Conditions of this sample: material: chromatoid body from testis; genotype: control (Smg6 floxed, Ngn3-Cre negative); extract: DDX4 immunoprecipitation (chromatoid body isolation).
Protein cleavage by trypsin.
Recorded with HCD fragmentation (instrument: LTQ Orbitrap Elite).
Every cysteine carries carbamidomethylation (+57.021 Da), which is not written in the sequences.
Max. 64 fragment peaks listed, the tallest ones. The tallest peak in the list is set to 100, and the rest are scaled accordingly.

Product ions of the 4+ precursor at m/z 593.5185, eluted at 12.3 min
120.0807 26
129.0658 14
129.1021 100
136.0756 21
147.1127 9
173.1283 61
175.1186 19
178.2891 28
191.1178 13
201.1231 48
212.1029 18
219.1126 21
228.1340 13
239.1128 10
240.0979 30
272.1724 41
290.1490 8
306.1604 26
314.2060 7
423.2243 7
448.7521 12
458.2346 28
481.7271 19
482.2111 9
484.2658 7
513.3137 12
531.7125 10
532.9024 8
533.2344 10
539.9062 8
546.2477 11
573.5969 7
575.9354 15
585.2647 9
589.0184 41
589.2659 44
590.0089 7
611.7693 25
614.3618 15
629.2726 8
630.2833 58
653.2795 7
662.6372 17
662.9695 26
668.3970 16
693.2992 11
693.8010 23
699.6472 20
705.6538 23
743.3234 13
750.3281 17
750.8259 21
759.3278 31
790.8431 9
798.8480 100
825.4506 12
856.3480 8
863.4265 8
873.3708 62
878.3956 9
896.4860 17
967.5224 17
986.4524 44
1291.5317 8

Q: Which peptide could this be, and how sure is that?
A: QQEGGFKPNYMENREQEMR, probability 99%

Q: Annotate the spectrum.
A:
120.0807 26 F immonium
129.0658 14 none
129.1021 100 none
136.0756 21 Y immonium
147.1127 9 none
173.1283 61 none
175.1186 19 y1
178.2891 28 none
191.1178 13 none
201.1231 48 none
212.1029 18 none
219.1126 21 none
228.1340 13 none
239.1128 10 b2-H2O
240.0979 30 b2-NH3
272.1724 41 none
290.1490 8 none
306.1604 26 y2
314.2060 7 none
423.2243 7 none
448.7521 12 none
458.2346 28 none
481.7271 19 y7 2+
482.2111 9 none
484.2658 7 none
513.3137 12 none
531.7125 10 none
532.9024 8 y12 3+
533.2344 10 y12 3+ M+1
539.9062 8 none
546.2477 11 y8 2+
573.5969 7 none
575.9354 15 none
585.2647 9 none
589.0184 41 precursor-H2O 4+
589.2659 44 precursor-NH3 4+
590.0089 7 none
611.7693 25 y9 2+
614.3618 15 none
629.2726 8 b6-H2O
630.2833 58 none
653.2795 7 none
662.6372 17 y16 3+
662.9695 26 y16 3+ M+1
668.3970 16 none
693.2992 11 y10 2+
693.8010 23 none
699.6472 20 none
705.6538 23 y17 3+
743.3234 13 none
750.3281 17 y11 2+
750.8259 21 y11 2+ M+1
759.3278 31 none
790.8431 9 none
798.8480 100 y12 2+
825.4506 12 none
856.3480 8 none
863.4265 8 none
873.3708 62 none
878.3956 9 none
896.4860 17 none
967.5224 17 none
986.4524 44 none
1291.5317 8 none